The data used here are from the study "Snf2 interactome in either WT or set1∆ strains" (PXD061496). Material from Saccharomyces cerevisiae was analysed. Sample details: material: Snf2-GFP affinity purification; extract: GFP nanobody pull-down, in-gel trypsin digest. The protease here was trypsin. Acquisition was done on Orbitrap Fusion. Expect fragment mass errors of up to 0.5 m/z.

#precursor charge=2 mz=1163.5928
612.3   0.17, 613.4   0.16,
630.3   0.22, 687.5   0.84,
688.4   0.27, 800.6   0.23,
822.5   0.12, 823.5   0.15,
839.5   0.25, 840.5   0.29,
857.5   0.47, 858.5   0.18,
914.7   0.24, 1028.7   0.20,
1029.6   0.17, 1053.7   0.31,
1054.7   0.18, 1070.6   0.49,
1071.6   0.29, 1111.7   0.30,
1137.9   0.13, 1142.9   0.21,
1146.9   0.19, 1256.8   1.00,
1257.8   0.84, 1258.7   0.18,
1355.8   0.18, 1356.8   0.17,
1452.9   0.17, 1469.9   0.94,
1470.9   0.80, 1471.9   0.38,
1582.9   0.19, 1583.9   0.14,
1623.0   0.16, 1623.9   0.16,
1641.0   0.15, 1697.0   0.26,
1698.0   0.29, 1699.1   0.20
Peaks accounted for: y6 = 687.5, y7 = 800.6, y8 = 914.7, y9 = 1028.7, y11 = 1256.8, y12 = 1355.8, y13 = 1469.9, y14 = 1582.9, y15 = 1697.0, b8 = 857.5, b10 = 1070.6, y13-NH3 = 1452.9, b8-H2O = 839.5, b8-NH3 = 840.5, b10-NH3 = 1053.7, b6 or y5 = 630.3, y6 iso1 = 688.4, b8 iso1 = 858.5, b10-NH3 iso1 = 1054.7, b10 iso1 = 1071.6, y11 iso1 = 1257.8, y12 iso1 = 1356.8, y13 iso1 = 1470.9, y14 iso1 = 1583.9, y15 iso1 = 1698.0
Peptide candidates:
- SLNSN(+0.98)ININVNNNNIGQQQVK [low, 45%]
- SLN(+0.98)SNININVNNNNIGQQQVK [low, 40%]
- SLNSNIN(+0.98)INVNNNNIGQQQVK [very low, 10%]
Protein match: SWI/SNF chromatin-remodeling complex subunit SWI1 (SWI1, P09547); Protein positions: 573-593; Species: Saccharomyces cerevisiae; Neutral mass: 2325.171 Da